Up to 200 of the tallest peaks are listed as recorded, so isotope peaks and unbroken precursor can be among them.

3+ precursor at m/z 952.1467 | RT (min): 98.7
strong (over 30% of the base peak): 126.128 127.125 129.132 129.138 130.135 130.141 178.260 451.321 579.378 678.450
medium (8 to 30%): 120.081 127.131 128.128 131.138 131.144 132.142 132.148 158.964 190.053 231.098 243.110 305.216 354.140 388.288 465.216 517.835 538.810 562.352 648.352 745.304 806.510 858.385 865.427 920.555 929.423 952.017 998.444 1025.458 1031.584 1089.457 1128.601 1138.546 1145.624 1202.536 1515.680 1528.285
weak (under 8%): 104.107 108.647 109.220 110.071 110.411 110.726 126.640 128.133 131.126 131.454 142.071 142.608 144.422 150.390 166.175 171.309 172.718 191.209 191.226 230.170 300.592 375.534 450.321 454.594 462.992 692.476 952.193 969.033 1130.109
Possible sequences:
1) [Acetyl]-M[Oxidation]IASHM[Oxidation]IAC[Carbamidomethyl]LFTELNQNQVQK[TMTpro] - 99%
Mods: acetylation on the N-terminus, oxidation on M1, oxidation on M6, carbamidomethylation on C9 and a TMTpro tag on K21; Elemental formula: C116[13C]7H201N31[15N]2O38S3; Theoretical neutral mass: 2853.4148 Da; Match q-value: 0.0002; Protein: Hexokinase-2 (Hk2, O08528); Protein's organism: Mus musculus; Neutral mass: 2853.418 Da; Stretches of unproven order: I2-M6, F11-Q16
Ion assignments: 579.378 y2; 451.321 y1; 126.128 reporter; 129.138 reporter; 678.450 y3; 129.132 reporter; 130.135 reporter; 127.125 reporter; 130.141 reporter; 1202.536 b10; 128.128 reporter; 131.144 reporter; 929.423 b8; 1089.457 b9; 131.138 reporter; 562.352 y2-17; 127.131 reporter; 132.148 reporter; 305.216 intact tag; 132.142 reporter; 920.555 y5; 120.081 imm. F; 745.304 b6; 190.053 b1; 865.427 b8-64; 858.385 b7; 243.110 int(NQ); 465.216 b8^2; 1138.546 b19^2; 1145.624 y7-17; 1025.458 b9-64; 1031.584 y6-17; 806.510 y4; 231.098 int(TE); 128.133 reporter; 110.071 imm. H

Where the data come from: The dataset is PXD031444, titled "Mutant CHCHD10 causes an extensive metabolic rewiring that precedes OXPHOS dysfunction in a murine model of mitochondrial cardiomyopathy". The sample was sourced from Mus musculus. The sample: material: heart. Digestion: trypsin. Note that the data were acquired on Orbitrap Fusion Lumos with HCD fragmentation.